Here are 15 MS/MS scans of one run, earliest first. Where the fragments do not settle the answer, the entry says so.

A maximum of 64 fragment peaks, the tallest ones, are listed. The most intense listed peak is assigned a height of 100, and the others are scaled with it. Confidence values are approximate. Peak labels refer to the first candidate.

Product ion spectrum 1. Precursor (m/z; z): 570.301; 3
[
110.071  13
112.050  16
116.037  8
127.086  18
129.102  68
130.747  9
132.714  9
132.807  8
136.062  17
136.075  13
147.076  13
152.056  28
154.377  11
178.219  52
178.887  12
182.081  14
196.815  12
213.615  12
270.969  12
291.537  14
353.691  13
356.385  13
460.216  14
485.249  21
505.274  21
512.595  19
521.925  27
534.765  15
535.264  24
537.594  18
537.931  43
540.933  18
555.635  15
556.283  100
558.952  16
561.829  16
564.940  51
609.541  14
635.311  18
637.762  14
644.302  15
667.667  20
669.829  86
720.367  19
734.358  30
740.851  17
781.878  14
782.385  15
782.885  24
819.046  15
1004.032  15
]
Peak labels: no assignments
ID: no confident match

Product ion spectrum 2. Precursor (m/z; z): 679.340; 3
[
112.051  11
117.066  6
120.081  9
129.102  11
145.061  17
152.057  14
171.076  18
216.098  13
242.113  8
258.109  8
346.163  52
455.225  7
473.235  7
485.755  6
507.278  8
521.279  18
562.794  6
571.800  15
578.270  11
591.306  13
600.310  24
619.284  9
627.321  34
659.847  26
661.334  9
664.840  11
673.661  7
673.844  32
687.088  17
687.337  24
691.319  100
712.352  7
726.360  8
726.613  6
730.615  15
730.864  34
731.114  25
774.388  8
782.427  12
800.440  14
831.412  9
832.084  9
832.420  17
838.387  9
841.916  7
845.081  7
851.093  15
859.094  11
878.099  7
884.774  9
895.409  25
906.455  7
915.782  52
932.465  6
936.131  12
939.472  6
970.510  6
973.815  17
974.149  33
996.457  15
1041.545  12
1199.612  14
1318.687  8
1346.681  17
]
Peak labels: no assignments
ID: no confident match

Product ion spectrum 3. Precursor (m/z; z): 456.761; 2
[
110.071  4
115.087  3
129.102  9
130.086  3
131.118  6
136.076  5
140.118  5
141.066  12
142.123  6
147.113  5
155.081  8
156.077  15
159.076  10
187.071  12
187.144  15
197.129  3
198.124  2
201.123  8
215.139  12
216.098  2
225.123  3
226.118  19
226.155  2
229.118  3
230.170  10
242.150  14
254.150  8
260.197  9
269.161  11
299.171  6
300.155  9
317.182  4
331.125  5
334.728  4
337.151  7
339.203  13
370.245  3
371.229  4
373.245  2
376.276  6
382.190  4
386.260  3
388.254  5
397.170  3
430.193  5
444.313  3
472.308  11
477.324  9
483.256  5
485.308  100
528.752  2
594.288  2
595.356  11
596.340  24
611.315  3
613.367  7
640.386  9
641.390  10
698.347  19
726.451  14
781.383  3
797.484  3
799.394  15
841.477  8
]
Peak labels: {"147.113": "y1", "260.197": "y2", "388.254": "y3", "485.308": "y4", "613.367": "y5", "726.451": "y6", "841.477": "y7", "187.071": "b2", "300.155": "b3", "129.102": "y1-H2O", "130.086": "y1-NH3", "370.245": "y3-H2O", "371.229": "y3-NH3", "596.340": "y5-NH3", "159.076": "a2", "339.203": "internal-LQP"}
ID: ADLQPQLK, 99%
Molecular formula: C40H69N11O13 | Calculated monoisotopic mass: 911.5076 Da

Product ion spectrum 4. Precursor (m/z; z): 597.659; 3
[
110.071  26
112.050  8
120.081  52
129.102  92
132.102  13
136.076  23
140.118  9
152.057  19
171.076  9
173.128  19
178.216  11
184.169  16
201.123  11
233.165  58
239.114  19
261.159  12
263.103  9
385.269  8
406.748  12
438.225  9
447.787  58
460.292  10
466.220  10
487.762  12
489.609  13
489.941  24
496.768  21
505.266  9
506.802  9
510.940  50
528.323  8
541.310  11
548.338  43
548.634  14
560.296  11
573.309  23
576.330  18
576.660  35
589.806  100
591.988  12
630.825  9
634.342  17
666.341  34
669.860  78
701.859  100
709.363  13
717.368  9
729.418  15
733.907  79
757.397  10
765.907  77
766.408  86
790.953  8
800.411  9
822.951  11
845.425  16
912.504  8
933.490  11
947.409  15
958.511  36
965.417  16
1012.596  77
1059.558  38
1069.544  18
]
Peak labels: {"132.102": "y1", "573.309": "y10²⁺", "630.825": "y11²⁺", "666.341": "y12²⁺", "701.859": "y13²⁺", "510.940": "y14³⁺", "548.634": "y15³⁺", "261.159": "b2", "460.292": "b4", "765.907": "b14²⁺", "541.310": "y10-CH4SO²⁺", "634.342": "y12-CH4SO²⁺", "669.860": "y13-CH4SO²⁺", "757.397": "b14-NH3²⁺", "233.165": "a2", "120.081": "imm(F)", "766.408": "b14²⁺ M+1"}
ID: FLKAADM(ox)LSGPRRAEI, 90%
Molecular formula: C78H131N23O23S | Calculated monoisotopic mass: 1789.9509 Da

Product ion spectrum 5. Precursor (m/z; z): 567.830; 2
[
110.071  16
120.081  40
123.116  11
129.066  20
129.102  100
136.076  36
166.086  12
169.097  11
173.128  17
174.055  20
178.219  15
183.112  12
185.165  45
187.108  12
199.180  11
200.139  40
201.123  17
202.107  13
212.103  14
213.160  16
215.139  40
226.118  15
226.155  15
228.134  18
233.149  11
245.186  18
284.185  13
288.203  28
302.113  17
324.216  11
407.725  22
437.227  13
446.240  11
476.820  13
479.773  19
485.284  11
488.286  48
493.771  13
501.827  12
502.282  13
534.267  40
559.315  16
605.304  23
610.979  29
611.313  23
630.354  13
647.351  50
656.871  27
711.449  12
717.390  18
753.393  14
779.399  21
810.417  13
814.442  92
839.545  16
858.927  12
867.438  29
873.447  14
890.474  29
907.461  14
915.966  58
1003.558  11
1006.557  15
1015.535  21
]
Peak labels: {"245.186": "y2", "1006.557": "y9", "890.474": "b8", "1003.558": "b9", "502.282": "b9²⁺", "488.286": "b4-NH3", "873.447": "b8-NH3", "437.227": "b8-NH3²⁺", "493.771": "b9-NH3²⁺", "559.315": "prec-NH3²⁺", "120.081": "imm(F)"}
ID: KTFKDVGNLL, 75%

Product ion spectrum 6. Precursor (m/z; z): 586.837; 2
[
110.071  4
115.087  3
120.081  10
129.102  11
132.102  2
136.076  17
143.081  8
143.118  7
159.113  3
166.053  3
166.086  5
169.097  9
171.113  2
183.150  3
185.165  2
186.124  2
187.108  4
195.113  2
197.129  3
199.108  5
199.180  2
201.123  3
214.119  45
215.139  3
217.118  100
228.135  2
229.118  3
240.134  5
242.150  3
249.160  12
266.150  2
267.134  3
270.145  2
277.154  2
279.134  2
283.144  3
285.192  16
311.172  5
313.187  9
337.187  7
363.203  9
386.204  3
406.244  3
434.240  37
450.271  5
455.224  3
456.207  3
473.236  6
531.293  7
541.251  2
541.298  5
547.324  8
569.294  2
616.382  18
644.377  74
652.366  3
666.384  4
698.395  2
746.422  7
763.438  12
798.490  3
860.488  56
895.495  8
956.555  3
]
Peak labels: {"217.118": "y2", "666.384": "y7", "763.438": "y8", "860.488": "y9", "143.081": "b2", "214.119": "b3", "313.187": "b4", "746.422": "b9", "956.555": "b11", "199.108": "y2-H2O", "115.087": "a2", "186.124": "a3", "285.192": "a4", "143.118": "internal-AV-CO", "169.097": "internal-PA", "171.113": "internal-AV", "195.113": "internal-PP", "197.129": "internal-VP", "240.134": "internal-PAA", "242.150": "internal-AAV", "266.150": "internal-PPA", "337.187": "internal-PPAA", "363.203": "internal-PPPA", "434.240": "internal-PPPAA", "450.271": "internal-PAAPI", "531.293": "internal-PPPAAP", "547.324": "internal-PPAAPI"}
ID: AAAVPPPAAPIPT, 98%
Molecular formula: C55H89N13O15 | Calculated monoisotopic mass: 1171.6601 Da

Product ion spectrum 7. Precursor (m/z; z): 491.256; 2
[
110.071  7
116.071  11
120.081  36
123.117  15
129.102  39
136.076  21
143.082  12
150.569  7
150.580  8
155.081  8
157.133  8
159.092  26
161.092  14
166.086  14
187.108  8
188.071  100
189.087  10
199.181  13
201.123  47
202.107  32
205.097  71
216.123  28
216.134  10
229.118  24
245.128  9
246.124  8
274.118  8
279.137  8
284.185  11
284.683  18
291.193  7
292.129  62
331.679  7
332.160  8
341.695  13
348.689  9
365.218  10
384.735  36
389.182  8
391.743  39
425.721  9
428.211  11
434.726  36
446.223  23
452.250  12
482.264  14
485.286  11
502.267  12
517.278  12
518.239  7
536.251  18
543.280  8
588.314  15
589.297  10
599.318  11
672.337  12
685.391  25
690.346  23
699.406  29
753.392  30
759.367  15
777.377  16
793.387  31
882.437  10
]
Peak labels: {"166.086": "y1", "365.218": "y3", "452.250": "y4", "599.318": "y5", "348.689": "y6²⁺", "753.392": "y7", "882.437": "y8", "229.118": "b2", "201.123": "a2", "120.081": "imm(F)"}
ID: VEGPFSKAF, 99%
Molecular formula: C47H68N10O13 | Calculated monoisotopic mass: 980.4967 Da
Another precursor seems to contribute: STKEPFSW, 2+, precursor 491.24. Ions: b2 189.087, y1 205.097, y2 292.129, b4 446.223, y4 536.251, b5 543.280, b6 690.346, b7 777.377, y6 793.387

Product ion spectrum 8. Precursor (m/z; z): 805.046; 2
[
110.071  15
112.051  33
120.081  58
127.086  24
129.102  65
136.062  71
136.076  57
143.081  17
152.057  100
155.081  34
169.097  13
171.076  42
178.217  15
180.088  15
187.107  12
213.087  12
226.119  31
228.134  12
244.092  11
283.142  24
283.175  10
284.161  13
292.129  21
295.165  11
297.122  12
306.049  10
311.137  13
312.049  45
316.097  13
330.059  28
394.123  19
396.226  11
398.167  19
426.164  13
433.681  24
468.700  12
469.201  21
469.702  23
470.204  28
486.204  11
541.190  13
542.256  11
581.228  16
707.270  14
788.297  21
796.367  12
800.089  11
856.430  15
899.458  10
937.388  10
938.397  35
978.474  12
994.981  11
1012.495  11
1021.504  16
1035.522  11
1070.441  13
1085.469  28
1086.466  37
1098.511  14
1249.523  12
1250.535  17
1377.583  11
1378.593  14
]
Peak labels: no assignments
ID: no confident match

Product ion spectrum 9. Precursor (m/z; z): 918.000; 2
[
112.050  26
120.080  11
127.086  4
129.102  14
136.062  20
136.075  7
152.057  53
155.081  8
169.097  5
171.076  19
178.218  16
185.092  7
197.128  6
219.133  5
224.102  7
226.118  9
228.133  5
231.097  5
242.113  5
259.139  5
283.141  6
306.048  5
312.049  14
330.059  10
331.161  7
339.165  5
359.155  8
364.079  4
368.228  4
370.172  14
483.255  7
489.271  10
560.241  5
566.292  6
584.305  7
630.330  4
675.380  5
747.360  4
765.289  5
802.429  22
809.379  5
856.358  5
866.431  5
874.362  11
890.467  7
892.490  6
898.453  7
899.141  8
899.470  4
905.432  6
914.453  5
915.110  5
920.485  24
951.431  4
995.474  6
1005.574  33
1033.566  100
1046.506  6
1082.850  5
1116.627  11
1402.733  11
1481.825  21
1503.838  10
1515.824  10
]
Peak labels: {"219.133": "y2", "802.429": "y8", "675.380": "b5", "920.485": "b8", "1033.566": "b9", "1402.733": "b13", "1515.824": "b14", "892.490": "a8", "1005.574": "a9", "224.102": "internal-PSG-H2O", "242.113": "internal-PSG", "370.172": "internal-PSGQ", "483.255": "internal-PSGQL", "584.305": "internal-PSGQLT", "136.075": "imm(Y)"}
ID: LLRYESSALPSGQLTSL, 90%
Molecular formula: C81H135N21O27 | Calculated monoisotopic mass: 1833.9836 Da

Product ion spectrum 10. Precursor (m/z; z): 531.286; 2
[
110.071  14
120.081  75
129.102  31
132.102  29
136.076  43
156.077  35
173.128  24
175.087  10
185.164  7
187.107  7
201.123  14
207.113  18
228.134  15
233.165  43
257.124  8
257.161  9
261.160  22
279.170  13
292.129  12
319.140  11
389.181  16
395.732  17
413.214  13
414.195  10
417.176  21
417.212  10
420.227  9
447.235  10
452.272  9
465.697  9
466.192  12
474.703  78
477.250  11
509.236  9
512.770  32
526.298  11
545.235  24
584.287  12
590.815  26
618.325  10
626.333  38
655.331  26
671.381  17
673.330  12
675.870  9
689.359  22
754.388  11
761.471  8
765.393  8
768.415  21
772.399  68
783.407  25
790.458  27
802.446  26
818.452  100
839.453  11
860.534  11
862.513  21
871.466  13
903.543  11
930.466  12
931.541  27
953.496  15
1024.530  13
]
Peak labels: no assignments
ID: no reliable match

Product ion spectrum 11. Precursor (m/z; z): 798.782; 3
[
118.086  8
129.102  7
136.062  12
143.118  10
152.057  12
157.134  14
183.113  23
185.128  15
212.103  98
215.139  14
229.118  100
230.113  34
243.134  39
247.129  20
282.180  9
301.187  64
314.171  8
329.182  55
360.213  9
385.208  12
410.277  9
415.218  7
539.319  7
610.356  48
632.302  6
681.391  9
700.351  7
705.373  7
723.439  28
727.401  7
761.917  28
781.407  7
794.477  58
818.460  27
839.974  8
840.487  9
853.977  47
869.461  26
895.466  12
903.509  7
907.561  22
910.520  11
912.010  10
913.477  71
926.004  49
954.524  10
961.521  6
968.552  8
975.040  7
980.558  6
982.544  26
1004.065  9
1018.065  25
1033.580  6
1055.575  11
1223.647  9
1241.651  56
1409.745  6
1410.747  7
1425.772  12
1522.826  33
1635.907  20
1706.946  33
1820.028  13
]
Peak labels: no assignments
ID: none found

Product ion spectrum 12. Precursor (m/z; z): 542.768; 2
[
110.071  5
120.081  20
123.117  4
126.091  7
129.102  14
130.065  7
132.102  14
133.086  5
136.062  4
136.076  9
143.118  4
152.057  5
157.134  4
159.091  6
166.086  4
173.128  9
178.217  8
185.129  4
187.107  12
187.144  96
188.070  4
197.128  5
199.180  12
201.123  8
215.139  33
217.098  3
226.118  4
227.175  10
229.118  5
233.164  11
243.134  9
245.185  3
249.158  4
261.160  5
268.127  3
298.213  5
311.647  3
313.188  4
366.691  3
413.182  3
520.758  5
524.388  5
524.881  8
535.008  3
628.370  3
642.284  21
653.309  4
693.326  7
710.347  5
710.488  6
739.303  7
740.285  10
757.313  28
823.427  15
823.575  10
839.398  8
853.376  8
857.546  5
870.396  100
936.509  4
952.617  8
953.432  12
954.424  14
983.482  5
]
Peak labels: {"132.102": "y1", "870.396": "y7", "215.139": "b2", "710.347": "b6", "839.398": "b7", "953.432": "b8", "229.118": "y2-NH3", "853.376": "y7-NH3", "954.424": "y8-NH3", "197.128": "b2-H2O", "693.326": "b6-NH3", "187.144": "a2", "110.071": "imm(H)"}
ID: LTTQEHENI, 65%

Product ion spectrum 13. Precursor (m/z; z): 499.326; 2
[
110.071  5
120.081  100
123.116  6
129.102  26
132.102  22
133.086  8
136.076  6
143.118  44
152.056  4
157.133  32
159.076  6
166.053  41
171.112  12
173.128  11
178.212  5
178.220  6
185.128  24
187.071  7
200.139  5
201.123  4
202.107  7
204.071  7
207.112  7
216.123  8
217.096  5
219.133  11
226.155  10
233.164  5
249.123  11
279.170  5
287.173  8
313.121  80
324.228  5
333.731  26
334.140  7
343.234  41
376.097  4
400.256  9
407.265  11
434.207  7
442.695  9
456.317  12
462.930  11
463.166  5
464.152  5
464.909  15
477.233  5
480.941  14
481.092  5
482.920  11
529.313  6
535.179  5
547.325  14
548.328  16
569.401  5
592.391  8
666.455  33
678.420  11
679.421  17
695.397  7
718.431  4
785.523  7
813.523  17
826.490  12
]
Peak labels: {"343.234": "y3", "456.317": "y4", "569.401": "y5", "666.455": "y6", "333.731": "y6²⁺", "813.523": "y7", "407.265": "y7²⁺", "185.128": "b2", "157.133": "a2", "324.228": "internal-PLL", "120.081": "imm(F)"}
ID: ALFPLLPKV, 95%
Molecular formula: C51H84N10O10 | Calculated monoisotopic mass: 996.6372 Da

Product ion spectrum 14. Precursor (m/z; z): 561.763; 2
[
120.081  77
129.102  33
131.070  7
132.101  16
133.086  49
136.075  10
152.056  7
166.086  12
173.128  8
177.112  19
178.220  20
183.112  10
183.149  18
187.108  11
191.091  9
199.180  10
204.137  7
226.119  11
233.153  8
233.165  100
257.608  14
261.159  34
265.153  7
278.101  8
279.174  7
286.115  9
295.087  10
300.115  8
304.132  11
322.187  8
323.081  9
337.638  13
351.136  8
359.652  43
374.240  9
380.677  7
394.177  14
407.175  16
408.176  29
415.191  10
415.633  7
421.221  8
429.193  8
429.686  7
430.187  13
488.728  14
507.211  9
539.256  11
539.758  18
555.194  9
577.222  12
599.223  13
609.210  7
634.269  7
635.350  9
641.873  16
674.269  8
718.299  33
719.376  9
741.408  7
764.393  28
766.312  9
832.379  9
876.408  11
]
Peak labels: no assignments
ID: no reliable match

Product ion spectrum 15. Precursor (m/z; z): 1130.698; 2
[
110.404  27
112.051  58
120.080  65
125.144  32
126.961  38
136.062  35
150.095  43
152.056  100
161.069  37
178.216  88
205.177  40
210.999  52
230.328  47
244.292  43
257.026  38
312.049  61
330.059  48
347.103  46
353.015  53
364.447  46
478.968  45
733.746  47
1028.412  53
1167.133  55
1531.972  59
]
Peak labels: no assignments
ID: no reliable match

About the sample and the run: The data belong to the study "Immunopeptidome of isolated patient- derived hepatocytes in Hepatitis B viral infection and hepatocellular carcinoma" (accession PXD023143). Sample source (organism): Homo sapiens. The study maps HLA class I peptides presented by primary hepatocytes isolated from liver tissue of patients with HBV infection and/or hepatocellular carcinoma, to find HBV-derived and tumour-associated antigen peptides for immunotherapy. Hepatocytes from tumour-free and tumour tissues were isolated without perfusion, HLA-I complexes were immunoprecipitated, and the eluted peptides were identified by LC-MS/MS. Sample details: extract: HLA-I bound peptides (immunoprecipitation). Note that the peptides were measured with no protease digestion. Recorded with HCD fragmentation (instrument: Orbitrap Fusion Lumos).